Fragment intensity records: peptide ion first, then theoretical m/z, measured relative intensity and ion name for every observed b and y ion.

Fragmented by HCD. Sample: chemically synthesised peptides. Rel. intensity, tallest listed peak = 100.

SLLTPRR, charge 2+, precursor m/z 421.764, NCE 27
175.119; 97 (y1)
201.123; 100 (b2)
265.164; 23 (y4++)
314.207; 27 (b3)
321.706; 54 (y5++)
378.248; 18 (y6++)
415.255; 17 (b4)
428.273; 74 (y3)
529.320; 55 (y4)
642.405; 66 (y5)
668.409; 29 (b6)

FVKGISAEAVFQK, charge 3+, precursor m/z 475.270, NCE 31
147.113; 15 (y1)
247.144; 27 (b2)
261.158; 10 (y4++)
275.171; 26 (y2)
316.692; 3 (b6++)
416.732; 10 (b8++)
422.240; 100 (y3)
432.261; 15 (b4)
452.250; 4 (b9++)
521.308; 59 (y4)
545.345; 17 (b5)
575.319; 5 (b11++)
589.332; 14 (y11++)
592.345; 84 (y5)
632.377; 21 (b6)
638.867; 4 (y12++)
703.414; 45 (b7)
721.388; 40 (y6)
792.425; 9 (y7)
832.456; 18 (b8)
879.457; 3 (y8)
903.493; 14 (b9)
1049.563; 3 (y10)

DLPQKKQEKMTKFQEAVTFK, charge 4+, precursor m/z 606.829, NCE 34
147.113; 78 (y1)
229.118; 26 (b2)
294.181; 35 (y2)
395.229; 39 (y3)
486.599; 4 (y12+++)
494.297; 11 (y4)
549.303; 10 (y9++)
565.334; 16 (y5)
599.827; 5 (y10++)
644.340; 7 (b16+++)
657.696; 17 (y16+++)
665.347; 14 (y11++)
677.363; 4 (b17+++)
694.377; 38 (y6)
700.382; 12 (y17+++)
729.395; 10 (y12++)
732.733; 100 (y18+++)
793.916; 7 (y13++)
822.436; 13 (y7)
921.993; 16 (y15++)
969.504; 19 (y8)
986.040; 11 (y16++)

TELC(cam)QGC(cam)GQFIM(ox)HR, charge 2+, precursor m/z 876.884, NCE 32
175.119; 39 (y1)
231.098; 100 (b2)
312.178; 32 (y2)
344.182; 33 (b3)
459.213; 36 (y3)
504.212; 8 (b4)
532.742; 6 (y8++)
572.297; 17 (y4)
705.297; 12 (y11++)
719.366; 24 (y5)
761.839; 14 (y12++)
904.446; 24 (y7)
1064.476; 22 (y8)
1121.498; 35 (y9)
1249.557; 20 (y10)
1409.587; 10 (y11)